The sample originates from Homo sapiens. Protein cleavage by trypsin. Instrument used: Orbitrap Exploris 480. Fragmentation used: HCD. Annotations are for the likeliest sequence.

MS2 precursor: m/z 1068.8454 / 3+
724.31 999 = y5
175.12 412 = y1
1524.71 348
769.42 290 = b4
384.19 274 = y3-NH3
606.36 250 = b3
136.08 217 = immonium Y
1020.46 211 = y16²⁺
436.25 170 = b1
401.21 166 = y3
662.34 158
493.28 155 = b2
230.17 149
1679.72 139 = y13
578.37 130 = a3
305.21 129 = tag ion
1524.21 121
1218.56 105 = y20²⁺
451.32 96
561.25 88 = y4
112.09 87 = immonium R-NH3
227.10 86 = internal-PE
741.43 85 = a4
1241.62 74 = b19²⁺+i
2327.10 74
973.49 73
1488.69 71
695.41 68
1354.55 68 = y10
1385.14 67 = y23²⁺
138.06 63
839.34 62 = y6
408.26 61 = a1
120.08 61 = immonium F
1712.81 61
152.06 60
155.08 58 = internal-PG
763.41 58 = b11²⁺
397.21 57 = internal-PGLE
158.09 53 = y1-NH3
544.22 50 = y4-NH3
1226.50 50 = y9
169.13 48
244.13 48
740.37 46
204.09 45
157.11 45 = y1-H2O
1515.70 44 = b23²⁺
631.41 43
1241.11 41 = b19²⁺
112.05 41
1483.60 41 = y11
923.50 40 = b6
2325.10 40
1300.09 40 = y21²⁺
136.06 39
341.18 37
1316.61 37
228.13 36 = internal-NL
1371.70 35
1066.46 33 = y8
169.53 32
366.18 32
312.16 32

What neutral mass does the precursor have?
Neutral mass = 3 × (m/z − 1.00728) = 3203.514 Da.

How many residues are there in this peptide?
Residues: 24.

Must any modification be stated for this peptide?
Yes, it carries a TMTpro tag on the N-terminus, carbamidomethylation on C16 and carbamidomethylation on C21.

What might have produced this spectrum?
[+304.2071]-MGLYPGLEGFRPVEQC[+57.0215]NLDYC[+57.0215]PER (confidence 99%)

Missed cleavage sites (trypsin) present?
Missed sites: 0.

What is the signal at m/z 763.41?
The ion observed at m/z 763.41 is b11²⁺. It represents the first 11 residues (MGLYPGLEGFR), charge 2+.

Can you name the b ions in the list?
b1, b2, b3, b4, b6, b11, b19 and b23.